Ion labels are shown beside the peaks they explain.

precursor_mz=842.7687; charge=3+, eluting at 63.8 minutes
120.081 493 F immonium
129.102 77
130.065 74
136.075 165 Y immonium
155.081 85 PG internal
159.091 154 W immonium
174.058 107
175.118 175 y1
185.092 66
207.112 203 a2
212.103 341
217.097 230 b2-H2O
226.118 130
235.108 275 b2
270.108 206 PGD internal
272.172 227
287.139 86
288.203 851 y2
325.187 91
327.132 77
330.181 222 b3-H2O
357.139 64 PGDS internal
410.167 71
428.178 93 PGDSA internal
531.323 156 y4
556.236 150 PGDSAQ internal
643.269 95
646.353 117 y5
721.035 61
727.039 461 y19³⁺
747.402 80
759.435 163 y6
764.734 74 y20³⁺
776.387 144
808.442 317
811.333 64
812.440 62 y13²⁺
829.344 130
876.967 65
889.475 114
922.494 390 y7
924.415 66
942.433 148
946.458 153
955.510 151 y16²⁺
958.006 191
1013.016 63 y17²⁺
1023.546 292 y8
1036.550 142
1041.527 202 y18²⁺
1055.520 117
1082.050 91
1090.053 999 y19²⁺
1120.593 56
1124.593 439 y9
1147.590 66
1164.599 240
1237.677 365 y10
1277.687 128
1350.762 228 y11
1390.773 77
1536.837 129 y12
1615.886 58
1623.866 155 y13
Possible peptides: {"FSLPGDSAQSWLLTTYLDKDIR": "70%", "FSLPGDSAQSWLLTTYLDKDLR": "30%"}
Mass alone cannot separate the I and L versions.

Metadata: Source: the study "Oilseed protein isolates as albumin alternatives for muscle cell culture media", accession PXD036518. Recorded for this sample: organism: Brassica napus; material: rapeseed protein isolate; extract: alkaline extraction, acid precipitation, soluble at pH 7.2, ultrafiltration 3 kDa. Digest: trypsin. Tandem mass spectra were obtained on Orbitrap Exploris 480 by means of HCD fragmentation.